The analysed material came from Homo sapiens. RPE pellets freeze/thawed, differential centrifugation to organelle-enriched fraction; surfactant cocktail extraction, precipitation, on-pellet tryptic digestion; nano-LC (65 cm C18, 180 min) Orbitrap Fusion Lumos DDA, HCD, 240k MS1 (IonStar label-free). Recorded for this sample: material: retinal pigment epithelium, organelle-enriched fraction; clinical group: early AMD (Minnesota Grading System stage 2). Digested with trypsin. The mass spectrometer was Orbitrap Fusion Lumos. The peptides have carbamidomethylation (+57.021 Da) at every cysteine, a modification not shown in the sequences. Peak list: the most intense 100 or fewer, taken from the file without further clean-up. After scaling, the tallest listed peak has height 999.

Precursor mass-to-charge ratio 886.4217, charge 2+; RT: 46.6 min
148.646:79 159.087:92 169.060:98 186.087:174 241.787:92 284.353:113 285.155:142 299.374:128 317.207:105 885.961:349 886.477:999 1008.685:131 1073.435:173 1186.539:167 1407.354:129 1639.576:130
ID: GQVLSTINTNQMNNTH 90%
Elemental formula: C71H118N24O27S
Calculated mass: 1770.8319 Da
Error: -1.7 ppm
Source protein: Transducin beta-like protein 2 (TBL2, Q9Y4P3)
Protein positions: 219-234
Termini: one end was not made by the enzyme
Order taken from the database: G1-Q2, L4-T6, N8-H16
Assigned peaks:
| m/z | ion |
|---|---|
| 1073.435 | y9 |
| 1186.539 | y10 |
| 186.087 | b2 |
| 285.155 | b3 |
| 169.060 | b2-NH3 |